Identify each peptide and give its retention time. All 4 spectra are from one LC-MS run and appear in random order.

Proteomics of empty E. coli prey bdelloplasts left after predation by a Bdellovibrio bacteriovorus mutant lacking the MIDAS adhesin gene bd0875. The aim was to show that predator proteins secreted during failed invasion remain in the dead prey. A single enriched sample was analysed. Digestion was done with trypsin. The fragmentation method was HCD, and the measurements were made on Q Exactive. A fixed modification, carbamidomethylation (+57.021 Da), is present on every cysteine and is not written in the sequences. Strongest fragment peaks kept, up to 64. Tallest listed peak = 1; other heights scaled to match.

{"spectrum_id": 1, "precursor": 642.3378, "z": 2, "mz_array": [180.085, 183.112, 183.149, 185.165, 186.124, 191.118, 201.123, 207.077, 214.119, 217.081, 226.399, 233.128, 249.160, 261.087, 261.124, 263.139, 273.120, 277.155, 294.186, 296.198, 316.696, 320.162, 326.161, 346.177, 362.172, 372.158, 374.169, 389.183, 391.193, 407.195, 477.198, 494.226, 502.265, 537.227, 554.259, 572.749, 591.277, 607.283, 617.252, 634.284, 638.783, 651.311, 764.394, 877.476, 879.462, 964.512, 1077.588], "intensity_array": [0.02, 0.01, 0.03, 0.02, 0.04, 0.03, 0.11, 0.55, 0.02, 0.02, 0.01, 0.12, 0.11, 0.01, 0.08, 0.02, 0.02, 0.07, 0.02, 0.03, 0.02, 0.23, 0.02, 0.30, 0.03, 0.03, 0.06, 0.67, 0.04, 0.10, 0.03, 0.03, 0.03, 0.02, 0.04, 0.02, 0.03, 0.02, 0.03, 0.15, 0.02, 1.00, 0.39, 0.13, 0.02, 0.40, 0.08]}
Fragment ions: 391.193 y3+, 554.259 y4+, 651.311 y5+, 326.161 y5++, 764.394 y6+, 877.476 y7+, 964.512 y8+, 1077.588 y9+, 207.077 b1+, 320.162 b2+, 407.195 b3+, 273.120 y2-NH3+, 374.169 y3-NH3+, 537.227 y4-NH3+, 634.284 y5-NH3+, 389.183 b3-H2O+, 502.265 b4-H2O+, 183.112 int. LS-H2O, 201.123 int. LS, 217.081 int. TD, 233.128 int. PY-CO, 261.124 int. PY, 362.172 int. PYT, 477.198 int. PYTD
Possible identities:
#1 [Carbamyl]-YLSLLPYTDR (prob. 90%)
Eluted at 116.7 min

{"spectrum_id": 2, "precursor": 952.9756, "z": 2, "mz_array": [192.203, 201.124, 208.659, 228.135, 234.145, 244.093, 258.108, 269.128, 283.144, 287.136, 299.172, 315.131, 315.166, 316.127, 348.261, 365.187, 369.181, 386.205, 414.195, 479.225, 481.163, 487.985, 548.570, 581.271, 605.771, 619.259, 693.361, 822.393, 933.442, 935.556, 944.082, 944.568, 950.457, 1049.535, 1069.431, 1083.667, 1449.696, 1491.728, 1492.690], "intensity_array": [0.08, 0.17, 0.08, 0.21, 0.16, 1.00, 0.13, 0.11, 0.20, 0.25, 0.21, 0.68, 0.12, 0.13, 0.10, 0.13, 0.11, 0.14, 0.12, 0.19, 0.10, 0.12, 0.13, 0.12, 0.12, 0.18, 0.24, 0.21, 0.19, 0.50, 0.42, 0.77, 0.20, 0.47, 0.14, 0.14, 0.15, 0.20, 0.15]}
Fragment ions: 234.145 y2+, 365.187 y3+, 479.225 y4+, 693.361 y6+, 822.393 y7+, 950.457 y8+, 1049.535 y9+, 1491.728 y14+, 244.093 b3+, 315.131 b4+, 414.195 b5+, 933.442 y8-NH3+, 287.136 a4+, 386.205 a5+, 201.124 int. VT, 228.135 int. VQ, 258.108 int. QE
Possible identities:
#1 GDAAVTGQGVVQETLNMSK (prob. 99%)
Eluted at 50.3 min

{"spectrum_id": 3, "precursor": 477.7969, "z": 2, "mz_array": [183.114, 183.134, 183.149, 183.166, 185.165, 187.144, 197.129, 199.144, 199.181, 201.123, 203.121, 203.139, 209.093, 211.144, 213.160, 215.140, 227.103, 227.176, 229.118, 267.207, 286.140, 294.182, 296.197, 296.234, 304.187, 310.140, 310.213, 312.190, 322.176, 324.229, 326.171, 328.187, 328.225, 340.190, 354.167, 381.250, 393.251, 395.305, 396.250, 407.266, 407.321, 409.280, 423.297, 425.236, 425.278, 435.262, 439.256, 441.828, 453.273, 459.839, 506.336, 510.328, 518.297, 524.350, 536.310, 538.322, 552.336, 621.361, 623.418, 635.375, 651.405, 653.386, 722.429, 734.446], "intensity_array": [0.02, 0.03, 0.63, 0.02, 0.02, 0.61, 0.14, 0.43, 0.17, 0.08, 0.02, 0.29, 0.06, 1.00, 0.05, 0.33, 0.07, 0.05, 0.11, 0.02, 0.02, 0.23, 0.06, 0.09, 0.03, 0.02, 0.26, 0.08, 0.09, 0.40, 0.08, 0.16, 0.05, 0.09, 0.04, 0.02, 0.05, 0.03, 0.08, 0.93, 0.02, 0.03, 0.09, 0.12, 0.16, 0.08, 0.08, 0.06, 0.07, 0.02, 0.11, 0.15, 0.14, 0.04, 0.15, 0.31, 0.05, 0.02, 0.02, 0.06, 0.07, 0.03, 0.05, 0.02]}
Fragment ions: 203.139 y2+, 304.187 y3+, 199.144 b2+, 328.187 b3+, 425.236 b4+, 538.322 b5+, 651.405 b6+, 734.446 b7-H2O+, 510.328 a5+, 623.418 a6+
Possible identities:
#1 VVEPLITLA (prob. 99%)
Eluted at 88.0 min

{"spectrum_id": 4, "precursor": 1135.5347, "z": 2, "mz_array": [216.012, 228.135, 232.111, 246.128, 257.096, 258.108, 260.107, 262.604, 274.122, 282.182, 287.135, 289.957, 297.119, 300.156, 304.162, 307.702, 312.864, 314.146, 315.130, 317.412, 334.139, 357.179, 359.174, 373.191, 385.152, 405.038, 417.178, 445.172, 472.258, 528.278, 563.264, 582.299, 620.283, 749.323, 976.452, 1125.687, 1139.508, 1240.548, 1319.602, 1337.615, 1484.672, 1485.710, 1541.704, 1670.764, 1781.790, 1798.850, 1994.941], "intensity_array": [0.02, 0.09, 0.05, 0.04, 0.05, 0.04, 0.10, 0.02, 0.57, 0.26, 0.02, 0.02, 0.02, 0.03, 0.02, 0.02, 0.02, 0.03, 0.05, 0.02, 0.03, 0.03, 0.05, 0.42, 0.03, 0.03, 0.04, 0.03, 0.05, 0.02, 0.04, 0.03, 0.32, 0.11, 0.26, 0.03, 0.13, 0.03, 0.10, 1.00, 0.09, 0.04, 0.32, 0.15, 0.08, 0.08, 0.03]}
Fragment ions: 304.162 y2+, 563.264 y5+, 620.283 y6+, 749.323 y7+, 976.452 y10+, 1139.508 y11+, 1240.548 y12+, 1337.615 y13+, 1484.672 y14+, 1541.704 y15+, 1670.764 y16+, 274.122 b2+, 373.191 b3+, 472.258 b4+, 287.135 y2-NH3+, 1319.602 y13-H2O+, 1781.790 y17-NH3+, 582.299 b5-H2O+, 246.128 a2+, 228.135 int. VQ, 232.111 int. CV-CO, 258.108 int. QE, 260.107 int. CV, 297.119 int. QEG-H2O, 300.156 int. GLE, 315.130 int. QEG, 334.139 int. EGF, 357.179 int. VQE, 359.174 int. CVV
Possible identities:
#1 LCVVQEGFPTYGGLEGGAMER (prob. 99%)
Eluted at 70.7 min